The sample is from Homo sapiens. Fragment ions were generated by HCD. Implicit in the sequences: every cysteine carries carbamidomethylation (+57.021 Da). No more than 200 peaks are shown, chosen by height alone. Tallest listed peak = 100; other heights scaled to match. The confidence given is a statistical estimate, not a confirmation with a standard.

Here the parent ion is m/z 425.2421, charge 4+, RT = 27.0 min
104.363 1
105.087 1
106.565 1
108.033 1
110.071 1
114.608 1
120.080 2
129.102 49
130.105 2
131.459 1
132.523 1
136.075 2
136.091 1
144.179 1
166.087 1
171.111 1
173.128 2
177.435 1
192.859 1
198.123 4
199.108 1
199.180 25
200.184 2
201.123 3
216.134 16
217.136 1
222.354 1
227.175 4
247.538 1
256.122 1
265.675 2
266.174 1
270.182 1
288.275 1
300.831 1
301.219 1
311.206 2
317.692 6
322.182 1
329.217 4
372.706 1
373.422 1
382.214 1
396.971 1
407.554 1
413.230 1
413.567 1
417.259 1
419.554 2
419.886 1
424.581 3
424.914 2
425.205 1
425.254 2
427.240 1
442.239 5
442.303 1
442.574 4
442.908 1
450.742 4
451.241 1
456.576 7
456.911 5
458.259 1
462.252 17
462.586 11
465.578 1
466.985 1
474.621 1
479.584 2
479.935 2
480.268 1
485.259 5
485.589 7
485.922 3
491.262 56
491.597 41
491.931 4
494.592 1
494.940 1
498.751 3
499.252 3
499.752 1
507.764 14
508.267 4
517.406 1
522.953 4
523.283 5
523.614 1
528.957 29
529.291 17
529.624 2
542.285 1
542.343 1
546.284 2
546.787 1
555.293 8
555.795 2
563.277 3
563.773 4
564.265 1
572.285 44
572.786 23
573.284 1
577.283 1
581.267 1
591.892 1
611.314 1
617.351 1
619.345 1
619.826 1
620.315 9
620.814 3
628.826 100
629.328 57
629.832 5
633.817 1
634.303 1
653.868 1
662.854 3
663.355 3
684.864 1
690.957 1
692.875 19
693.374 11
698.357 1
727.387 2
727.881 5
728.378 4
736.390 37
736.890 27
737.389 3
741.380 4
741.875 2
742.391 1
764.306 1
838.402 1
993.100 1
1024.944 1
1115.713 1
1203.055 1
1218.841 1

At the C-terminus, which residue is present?
Phenylalanine [F].

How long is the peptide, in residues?
It contains 14 residues.

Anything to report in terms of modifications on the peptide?
No modification to report.

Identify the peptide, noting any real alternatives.
IISKIENHEGVRRF [near certain, 99%]

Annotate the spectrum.
  110.071 H immonium
  120.080 F immonium
  166.087 y1
  173.128 internal IS-CO
  198.123 internal SK-H2O
  199.180 a2
  200.184 a2 isotope
  201.123 internal IS
  216.134 internal SK
  217.136 internal SK isotope
  227.175 b2
  300.831 y7+++
  311.206 internal ISK-H2O
  317.692 y5++
  329.217 internal ISK
  382.214 y6++
  396.971 y13++++
  407.554 b11+++
  419.554 y10+++
  419.886 y10+++ isotope
  442.239 internal EGVR
  442.303 b4
  450.742 y7++
  451.241 y7++ isotope
  458.259 internal SKIE
  462.252 y11+++
  462.586 y11+++ isotope
  491.262 y12+++
  491.597 y12+++ isotope
  491.931 y12+++ 2nd isotope
  507.764 y8++
  508.267 y8++ isotope
  528.957 y13+++
  529.291 y13+++ isotope
  529.624 y13+++ 2nd isotope
  563.277 y9-H2O++
  563.773 y9-NH3++
  572.285 y9++
  572.786 y9++ isotope
  573.284 y9++ 2nd isotope
  617.351 y5-NH3
  619.826 y10-H2O++
  620.315 y10-NH3++
  620.814 y10-NH3++ isotope
  628.826 y10++
  629.328 y10++ isotope
  629.832 y10++ 2nd isotope
  692.875 y11++
  693.374 y11++ isotope
  727.387 y12-H2O++
  727.881 y12-NH3++
  728.378 y12-NH3++ isotope
  736.390 y12++
  736.890 y12++ isotope
  737.389 y12++ 2nd isotope